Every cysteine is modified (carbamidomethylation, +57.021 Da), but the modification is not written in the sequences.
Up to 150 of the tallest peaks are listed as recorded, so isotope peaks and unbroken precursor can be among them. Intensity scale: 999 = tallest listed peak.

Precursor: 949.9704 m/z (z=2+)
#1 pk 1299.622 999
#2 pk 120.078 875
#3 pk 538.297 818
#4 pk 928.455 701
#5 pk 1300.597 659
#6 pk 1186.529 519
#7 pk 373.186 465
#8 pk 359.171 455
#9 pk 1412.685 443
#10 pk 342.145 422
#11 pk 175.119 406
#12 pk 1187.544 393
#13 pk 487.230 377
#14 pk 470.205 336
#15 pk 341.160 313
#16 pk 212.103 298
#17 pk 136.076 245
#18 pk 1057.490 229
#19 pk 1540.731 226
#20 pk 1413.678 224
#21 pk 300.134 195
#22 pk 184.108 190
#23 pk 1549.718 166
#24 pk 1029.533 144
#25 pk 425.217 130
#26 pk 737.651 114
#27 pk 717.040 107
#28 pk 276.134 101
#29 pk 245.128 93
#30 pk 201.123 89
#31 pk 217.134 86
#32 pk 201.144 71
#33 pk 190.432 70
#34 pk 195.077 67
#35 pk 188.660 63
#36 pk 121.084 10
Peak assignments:
175.119: y1+ +R
425.217: y3+ +SY
538.297: y4+ +I
928.455: y8+
1057.490: y9+ +E
1186.529: y10+ +E
1299.622: y11+ +L
212.103: b2+ +NP
359.171: b3+ +F
487.230: b4+ +Q
195.077: b2-NH3+
341.160: b3-H2O+
342.145: b3-NH3+
470.205: b4-NH3+
184.108: a2+
201.123: int(IS)
217.134: int(PF-CO)
245.128: int(PF)
276.134: int(FQ)
373.186: int(PFQ)
120.078: imm(F)
136.076: imm(Y)
ID: NPFQILEEGAFDISYR
Conf.: 99%
Other possibilities: none
Theoretical neutral mass: 1897.9210 Da
Share of listed intensity explained: 74%
Cleavages seen: 10 of 15
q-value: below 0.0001
Observed mass: 1897.926 Da
Stretches of unproven order: N1-P2, G9-D12, S14-Y15

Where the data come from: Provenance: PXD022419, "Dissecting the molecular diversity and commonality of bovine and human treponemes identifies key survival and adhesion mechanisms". Sample details: material: cell pellet. Proteolysis: trypsin. MS used: Q Exactive.